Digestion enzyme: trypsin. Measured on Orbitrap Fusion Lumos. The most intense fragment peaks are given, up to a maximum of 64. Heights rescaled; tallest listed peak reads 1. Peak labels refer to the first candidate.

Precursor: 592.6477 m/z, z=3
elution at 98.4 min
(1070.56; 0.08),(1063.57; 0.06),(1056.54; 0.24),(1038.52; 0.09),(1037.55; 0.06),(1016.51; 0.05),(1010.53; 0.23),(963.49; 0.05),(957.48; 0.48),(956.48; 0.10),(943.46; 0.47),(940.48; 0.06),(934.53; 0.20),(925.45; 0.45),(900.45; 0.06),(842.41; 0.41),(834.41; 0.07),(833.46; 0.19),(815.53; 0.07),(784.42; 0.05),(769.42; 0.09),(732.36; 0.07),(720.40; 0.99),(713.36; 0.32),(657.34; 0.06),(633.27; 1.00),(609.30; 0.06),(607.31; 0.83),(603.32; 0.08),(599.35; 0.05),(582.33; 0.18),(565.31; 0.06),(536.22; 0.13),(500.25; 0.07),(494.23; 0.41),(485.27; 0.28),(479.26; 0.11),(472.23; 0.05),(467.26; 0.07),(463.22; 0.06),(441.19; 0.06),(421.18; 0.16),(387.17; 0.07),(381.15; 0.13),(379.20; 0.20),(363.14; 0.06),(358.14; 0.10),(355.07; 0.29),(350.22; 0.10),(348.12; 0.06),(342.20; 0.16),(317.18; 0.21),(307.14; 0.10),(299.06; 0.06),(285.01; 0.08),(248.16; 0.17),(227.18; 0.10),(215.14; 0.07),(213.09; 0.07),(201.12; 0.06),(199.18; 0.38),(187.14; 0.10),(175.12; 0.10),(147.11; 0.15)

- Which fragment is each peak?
  147.11 is y1 +K | 248.16 is y2 +T | 379.20 is y3 +M | 494.23 is y4 +D | 607.31 is y5 +L | 720.40 is y6 +I | 934.53 is y8 +TL | 1063.57 is y9 +E | 485.27 is b4 | 582.33 is b5 +P | 713.36 is b6 +M | 842.41 is b7 +E | 943.46 is b8 +T | 472.23 is b8++ | 1056.54 is b9 +L | 467.26 is b4-H2O | 925.45 is b8-H2O | 463.22 is b8-H2O++ | 1038.52 is b9-H2O | 187.14 is TL-CO internal | 199.18 is LI-CO internal | 215.14 is TL internal | 227.18 is LI internal | 342.20 is ILD internal | 358.14 is EPM internal

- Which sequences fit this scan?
  KLNEPMETLILDMTK
Confidence: confident
Not ruled out: none in contention

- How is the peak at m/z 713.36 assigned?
  m/z 713.36 is assigned as b6, that is, the first 6 residues (KLNEPM), charge 1+.

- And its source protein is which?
  Dynein intermediate chain 3, ciliary (g.16401, A0A1B6H019, Cuerna arida), residues 295 to 309 (not unique: other genes encoding it, 1).